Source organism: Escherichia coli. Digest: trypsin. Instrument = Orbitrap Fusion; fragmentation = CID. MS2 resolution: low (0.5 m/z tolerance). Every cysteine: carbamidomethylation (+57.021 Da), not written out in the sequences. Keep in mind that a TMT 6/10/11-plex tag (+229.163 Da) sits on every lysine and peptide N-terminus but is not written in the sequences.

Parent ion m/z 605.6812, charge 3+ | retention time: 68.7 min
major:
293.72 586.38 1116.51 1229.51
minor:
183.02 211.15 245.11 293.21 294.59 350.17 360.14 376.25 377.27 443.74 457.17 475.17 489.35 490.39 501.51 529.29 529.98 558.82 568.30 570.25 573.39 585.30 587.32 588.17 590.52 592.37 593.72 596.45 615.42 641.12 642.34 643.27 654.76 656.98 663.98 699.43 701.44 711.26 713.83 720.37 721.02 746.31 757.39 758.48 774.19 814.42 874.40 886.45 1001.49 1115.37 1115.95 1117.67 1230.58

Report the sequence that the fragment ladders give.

A neutral mass of 1814.022 Da follows from the precursor at m/z 605.6812 with charge 3+.

We read the y series from the C-terminus, starting from water plus a proton (19.018):
y1 376.25: +357.23 = K(+229.16)
y2 489.35: +113.10 = L/I
y3 586.38: +97.03 = P
Difference between MH+ and the last y ion: 1228.65 = an unresolved gap

The b series is read from the N-terminus and starts from a proton (1.007):
b(n) 529.29: +528.28 = tentatively L/I + W, after taking off the terminal +229.16, order unknown
b(n) 642.34: +113.05 = L/I
b(n) 757.39: +115.05 = D
b(n) 886.45: +129.06 = E
b(n) 1001.49: +115.04 = D
b(n) 1116.51: +115.02 = D
b(n) 1229.51: +113.00 = L/I
From: last b ion; to: whole peptide (MH+ - H2O); difference: 567.51 = an unresolved gap

That gives [528.28]LDEDDLPLK; these steps do not settle the rest. L is written for L/I.

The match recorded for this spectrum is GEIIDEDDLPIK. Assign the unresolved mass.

[TMT6plex]-GEI weighs 528.311, for the gap of 528.28.
Whole peptide: calculated 1814.008 Da, measured 1814.022.

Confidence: very strong
Assignments: y2++ 245.11, y3++ 293.72, y4++ 350.17, y1 376.25, y1 isotope 377.27, b6++ 443.74, y2 489.35, y2 isotope 490.39, b3 529.29, b8++ 558.82, y3 586.38, b9++ 615.42, b4 642.34, b4 isotope 643.27, b10++ 663.98, b11++ 720.37, b5 757.39, b5 isotope 758.48, b6 886.45, b7 1001.49, b8 1116.51, b8 isotope 1117.67, b9 1229.51, b9 isotope 1230.58